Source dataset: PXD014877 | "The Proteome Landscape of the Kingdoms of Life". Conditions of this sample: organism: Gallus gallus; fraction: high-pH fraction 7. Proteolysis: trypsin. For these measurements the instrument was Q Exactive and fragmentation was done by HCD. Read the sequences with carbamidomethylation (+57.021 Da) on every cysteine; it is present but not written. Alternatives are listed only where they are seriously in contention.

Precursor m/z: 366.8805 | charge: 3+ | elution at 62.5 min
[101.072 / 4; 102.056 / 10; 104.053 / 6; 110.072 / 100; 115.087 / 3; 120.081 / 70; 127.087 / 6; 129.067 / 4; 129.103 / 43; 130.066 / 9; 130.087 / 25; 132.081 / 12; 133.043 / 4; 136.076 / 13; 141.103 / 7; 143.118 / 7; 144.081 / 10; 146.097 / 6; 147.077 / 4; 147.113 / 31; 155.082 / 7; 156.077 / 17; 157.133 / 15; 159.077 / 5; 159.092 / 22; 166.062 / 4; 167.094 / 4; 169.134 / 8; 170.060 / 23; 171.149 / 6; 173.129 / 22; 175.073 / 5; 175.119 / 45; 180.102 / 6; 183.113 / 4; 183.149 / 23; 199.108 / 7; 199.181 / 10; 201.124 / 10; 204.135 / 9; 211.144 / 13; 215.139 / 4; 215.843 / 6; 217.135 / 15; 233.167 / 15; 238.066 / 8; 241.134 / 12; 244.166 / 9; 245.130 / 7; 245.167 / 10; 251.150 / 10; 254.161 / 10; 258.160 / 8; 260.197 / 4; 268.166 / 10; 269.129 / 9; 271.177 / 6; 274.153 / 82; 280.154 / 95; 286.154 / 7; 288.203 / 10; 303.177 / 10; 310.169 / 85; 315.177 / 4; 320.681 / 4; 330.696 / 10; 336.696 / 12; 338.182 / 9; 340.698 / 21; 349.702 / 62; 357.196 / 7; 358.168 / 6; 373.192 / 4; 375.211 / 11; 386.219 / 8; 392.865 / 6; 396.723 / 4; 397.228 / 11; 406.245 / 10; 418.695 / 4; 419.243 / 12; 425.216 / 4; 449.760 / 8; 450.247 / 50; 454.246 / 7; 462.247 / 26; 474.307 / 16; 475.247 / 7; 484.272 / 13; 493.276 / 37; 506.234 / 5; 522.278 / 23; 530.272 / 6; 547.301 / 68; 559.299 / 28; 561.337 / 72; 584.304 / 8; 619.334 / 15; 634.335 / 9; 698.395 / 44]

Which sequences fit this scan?
LSSLHSSVLR
Match confidence: 99%

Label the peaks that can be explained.
H immonium at 110.072; a2 at 173.129; y1 at 175.119; b2-H2O at 183.113; b2 at 201.124; y2-NH3 at 271.177; y2 at 288.203; internal SLH at 338.182; y6-H2O++ at 340.698; y6++ at 349.702; y7++ at 406.245; internal SSLH at 425.216; y8++ at 449.760; y4 at 474.307; y9-H2O++ at 484.272; y9++ at 493.276; y5 at 561.337; y6 at 698.395

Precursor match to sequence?
The mass error is +0.3 ppm, as the calculated m/z is 366.8804.

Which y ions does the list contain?
y1, y2, y4, y5, y6, y7, y8 and y9.